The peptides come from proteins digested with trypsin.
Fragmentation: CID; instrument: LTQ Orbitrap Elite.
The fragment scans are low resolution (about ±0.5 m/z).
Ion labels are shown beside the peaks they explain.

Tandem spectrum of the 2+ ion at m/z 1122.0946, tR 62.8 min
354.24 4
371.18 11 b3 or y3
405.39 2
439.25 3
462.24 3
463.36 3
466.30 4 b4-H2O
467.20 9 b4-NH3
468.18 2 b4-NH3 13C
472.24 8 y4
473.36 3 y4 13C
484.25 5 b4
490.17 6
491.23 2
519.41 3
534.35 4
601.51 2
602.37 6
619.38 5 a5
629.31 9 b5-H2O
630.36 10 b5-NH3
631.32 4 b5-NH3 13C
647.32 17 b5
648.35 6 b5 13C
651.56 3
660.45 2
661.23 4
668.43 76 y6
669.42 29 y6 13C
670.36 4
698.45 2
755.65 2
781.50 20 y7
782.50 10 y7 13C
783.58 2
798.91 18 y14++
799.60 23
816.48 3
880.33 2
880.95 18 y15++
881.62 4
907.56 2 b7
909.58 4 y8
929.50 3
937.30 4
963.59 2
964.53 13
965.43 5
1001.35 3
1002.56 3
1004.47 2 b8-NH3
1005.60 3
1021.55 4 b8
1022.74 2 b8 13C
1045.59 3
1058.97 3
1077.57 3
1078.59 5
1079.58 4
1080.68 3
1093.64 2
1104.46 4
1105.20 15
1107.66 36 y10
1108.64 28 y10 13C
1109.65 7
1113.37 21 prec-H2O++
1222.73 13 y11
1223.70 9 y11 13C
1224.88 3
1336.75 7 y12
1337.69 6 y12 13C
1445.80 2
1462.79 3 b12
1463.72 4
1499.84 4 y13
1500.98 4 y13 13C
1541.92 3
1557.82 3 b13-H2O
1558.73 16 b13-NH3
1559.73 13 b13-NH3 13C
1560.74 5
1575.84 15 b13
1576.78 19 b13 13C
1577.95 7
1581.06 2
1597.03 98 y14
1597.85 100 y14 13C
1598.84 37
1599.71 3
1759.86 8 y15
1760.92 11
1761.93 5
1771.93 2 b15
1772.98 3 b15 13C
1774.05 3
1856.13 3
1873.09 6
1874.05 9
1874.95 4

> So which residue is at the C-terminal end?
R, arginine.

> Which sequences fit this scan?
QLELYPYNDPTQLPVTPVR (confidence 0.99)

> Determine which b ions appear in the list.
b4, b5, b7, b8, b12, b13 and b15.

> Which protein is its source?
Alpha-glucan phosphorylase (BAE27_13410, A0A1E7YJX5), residues 166 to 184.

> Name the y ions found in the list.
y4, y6, y7, y8, y10, y11, y12, y13, y14 and y15.

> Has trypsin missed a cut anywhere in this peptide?
No, none.